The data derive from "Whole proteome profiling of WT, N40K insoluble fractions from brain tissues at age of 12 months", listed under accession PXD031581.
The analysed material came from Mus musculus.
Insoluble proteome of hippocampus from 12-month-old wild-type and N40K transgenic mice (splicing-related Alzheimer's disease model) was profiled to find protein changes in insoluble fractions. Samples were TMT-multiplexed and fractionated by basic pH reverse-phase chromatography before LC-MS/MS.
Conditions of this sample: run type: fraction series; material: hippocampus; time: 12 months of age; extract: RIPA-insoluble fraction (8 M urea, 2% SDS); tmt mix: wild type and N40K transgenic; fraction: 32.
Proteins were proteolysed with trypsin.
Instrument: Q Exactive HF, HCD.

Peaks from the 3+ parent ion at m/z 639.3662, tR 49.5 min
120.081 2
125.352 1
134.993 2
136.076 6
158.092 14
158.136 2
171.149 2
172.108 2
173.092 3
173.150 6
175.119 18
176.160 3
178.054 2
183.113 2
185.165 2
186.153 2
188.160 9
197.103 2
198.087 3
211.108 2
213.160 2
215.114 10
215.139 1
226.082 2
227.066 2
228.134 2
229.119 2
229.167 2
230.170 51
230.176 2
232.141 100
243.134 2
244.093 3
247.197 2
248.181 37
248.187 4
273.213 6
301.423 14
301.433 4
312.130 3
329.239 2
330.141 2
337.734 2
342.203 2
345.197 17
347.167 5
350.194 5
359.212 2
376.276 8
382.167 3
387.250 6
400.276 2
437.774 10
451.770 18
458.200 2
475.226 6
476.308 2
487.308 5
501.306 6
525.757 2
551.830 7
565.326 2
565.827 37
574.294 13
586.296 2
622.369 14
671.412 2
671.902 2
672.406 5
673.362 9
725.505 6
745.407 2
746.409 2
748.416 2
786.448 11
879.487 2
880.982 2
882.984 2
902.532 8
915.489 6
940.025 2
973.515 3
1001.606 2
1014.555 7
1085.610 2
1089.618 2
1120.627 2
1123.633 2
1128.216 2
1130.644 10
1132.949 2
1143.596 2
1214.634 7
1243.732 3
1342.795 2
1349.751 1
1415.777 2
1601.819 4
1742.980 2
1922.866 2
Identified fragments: 158.092: y1-NH3, 175.119: y1, 185.165: internal-LV-CO, 211.108: internal-EV-H2O, 213.160: internal-LV, 215.114: y2-NH3, 215.139: internal-EL-CO, 228.134: internal-VQ, 229.119: internal-EV, 230.170: cleaved tag, 232.141: y2, 243.134: internal-EL, 244.093: internal-QD, 330.141: y3-NH3, 342.203: internal-VEL, 345.197: b1, 347.167: y3, 387.250: b3++, 451.770: b4++, 458.200: y4-NH3, 475.226: y4, 501.306: b5++, 565.827: b6++, 574.294: y5, 622.369: b7++, 671.902: b8++, 673.362: y6, 786.448: y7, 902.532: b4, 915.489: y8, 1001.606: b5, 1014.555: y9, 1130.644: b6, 1143.596: y10, 1214.634: y11, 1243.732: b7, 1342.795: b8
Sequence: (+229.16)-DK(+229.16)AEVELVVQDGR (99%)
Modified residues: a TMT 6/10/11-plex tag on the N-terminus and a TMT 6/10/11-plex tag on K2
Molecular formula: C77[13C]8H144N20[15N]2O27
Calculated monoisotopic mass: 1915.0780 Da
Backbone bonds with an ion: 12 of 12
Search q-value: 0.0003
Protein: Vascular cell adhesion protein 1 (Q544V4)
Neutral mass: 1915.077 Da
Residues whose order the peaks leave open: none